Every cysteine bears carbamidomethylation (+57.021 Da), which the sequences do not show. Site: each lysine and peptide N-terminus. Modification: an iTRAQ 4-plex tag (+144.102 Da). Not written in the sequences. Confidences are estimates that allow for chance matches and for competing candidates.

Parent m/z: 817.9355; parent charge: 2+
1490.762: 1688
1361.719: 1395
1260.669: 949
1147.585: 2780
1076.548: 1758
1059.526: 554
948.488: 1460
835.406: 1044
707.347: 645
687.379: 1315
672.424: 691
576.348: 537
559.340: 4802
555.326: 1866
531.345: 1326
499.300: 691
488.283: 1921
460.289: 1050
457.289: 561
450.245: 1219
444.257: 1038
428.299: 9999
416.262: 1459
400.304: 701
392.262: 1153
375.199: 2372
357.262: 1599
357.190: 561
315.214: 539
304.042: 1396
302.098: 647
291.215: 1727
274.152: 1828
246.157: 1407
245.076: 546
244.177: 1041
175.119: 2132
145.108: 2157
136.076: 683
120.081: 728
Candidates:
1. ETLAQLQQEFQR 0.99
Mods: only the fixed ones; Elemental formula: C68[13C]3H115N20[15N]O23; Calculated monoisotopic mass: 1633.8546 Da; Precursor error: +1.1 ppm; Matched intensity: 44%; Bond coverage: 9 of 11; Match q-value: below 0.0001; Organism: Mus musculus; Measured neutral mass: 1633.856 Da; Residues the ladder does not order: Q8-E9, F10-Q11
Ions assigned: 175.12 is y1, 450.25 is y3, 707.35 is y5, 835.41 is y6, 948.49 is y7, 1076.55 is y8, 1147.59 is y9, 1260.67 is y10, 1361.72 is y11, 274.15 is b1, 375.20 is b2, 488.28 is b3, 687.38 is b5, 1059.53 is y8-NH3, 357.19 is b2-H2O, 246.16 is a1, 460.29 is a3, 120.08 is immonium F, 145.11 is intact tag

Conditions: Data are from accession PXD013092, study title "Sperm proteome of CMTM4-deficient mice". Material from Mus musculus was analysed. Conditions of this sample: material: sperm; itraq mix: Cmtm4 knockout and wild type. Proteolysis was carried out with trypsin. The spectra were recorded on Q Exactive.